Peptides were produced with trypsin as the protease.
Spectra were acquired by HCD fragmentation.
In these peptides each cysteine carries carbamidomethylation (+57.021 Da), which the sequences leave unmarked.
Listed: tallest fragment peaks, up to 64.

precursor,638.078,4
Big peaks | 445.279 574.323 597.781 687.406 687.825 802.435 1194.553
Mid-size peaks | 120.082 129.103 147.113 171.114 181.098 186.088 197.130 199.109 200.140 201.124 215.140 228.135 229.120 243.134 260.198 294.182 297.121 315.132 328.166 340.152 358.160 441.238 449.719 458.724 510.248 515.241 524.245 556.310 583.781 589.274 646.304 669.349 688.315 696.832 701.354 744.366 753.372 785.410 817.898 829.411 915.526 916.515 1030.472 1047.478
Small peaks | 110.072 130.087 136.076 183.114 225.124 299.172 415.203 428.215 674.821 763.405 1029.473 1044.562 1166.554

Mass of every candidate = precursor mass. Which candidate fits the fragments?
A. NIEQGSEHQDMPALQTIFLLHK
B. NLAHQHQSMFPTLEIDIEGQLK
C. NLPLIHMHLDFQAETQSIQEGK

Choice B (NLAHQHQSMFPTLEIDIEGQLK). Match counts for b and y ions: 2 for A, 21 for B and 4 for C.

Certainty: firm
Assignments:
y1 147.113
y2 260.198
y4 445.279
y5 574.323
y6 687.406
y7 802.435
y8 915.526
y9 1044.562
b2 228.135
b3 299.172
b6 701.354
b7 829.411
b8^2 458.724
b9 1047.478
b9^2 524.245
b10 1194.553
b10^2 597.781
b11^2 646.304
b12^2 696.832
b13^2 753.372
b14^2 817.898
y1-H2O 129.103
y1-NH3 130.087
y5-H2O 556.310
y7-NH3 785.410
b8-H2O^2 449.719
b9-H2O 1029.473
b9-H2O^2 515.241
b12-H2O^2 687.825
b12-NH3^2 688.315
b13-H2O^2 744.366
a2 200.140
a10 1166.554
internal-PT-CO 171.114
internal-PT-H2O 181.098
internal-GQ 186.088
internal-TL-H2O 197.130
internal-PT 199.109
internal-ID-CO 201.124
internal-TL 215.140
internal-LE-H2O 225.124
internal-ID 229.120
internal-LE 243.134
internal-EGQ-H2O 297.121
internal-EGQ 315.132
internal-EID-H2O 340.152
internal-EID 358.160
internal-IEGQ 428.215
internal-PTLE 441.238
internal-PTLEID 669.349
immonium H 110.072
immonium F 120.082
b9-H2O iso1 1030.472